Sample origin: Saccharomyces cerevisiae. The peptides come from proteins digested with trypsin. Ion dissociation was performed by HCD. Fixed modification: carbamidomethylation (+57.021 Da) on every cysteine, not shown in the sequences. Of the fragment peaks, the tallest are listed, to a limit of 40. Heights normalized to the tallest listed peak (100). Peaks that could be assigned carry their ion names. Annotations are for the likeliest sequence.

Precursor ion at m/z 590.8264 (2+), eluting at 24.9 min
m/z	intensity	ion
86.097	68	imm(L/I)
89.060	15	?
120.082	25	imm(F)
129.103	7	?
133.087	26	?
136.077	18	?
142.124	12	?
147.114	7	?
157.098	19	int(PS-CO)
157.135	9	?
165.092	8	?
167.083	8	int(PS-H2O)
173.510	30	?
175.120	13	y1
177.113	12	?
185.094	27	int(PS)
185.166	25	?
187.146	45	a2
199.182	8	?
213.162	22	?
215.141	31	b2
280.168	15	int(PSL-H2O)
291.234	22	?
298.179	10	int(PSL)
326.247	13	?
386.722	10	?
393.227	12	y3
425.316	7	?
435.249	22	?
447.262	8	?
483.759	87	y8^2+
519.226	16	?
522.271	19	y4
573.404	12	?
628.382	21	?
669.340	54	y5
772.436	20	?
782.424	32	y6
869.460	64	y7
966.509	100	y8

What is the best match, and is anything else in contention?
ITPSLFEAFR, probability 99%

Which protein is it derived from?
Glucan 1,3-beta-glucosidase I/II (EXG1, P23776), residues 68 to 77.

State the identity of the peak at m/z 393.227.
Peak at m/z 393.227, assigned y3: the last 3 residues (AFR), charge 1+.

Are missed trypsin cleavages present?
It has none.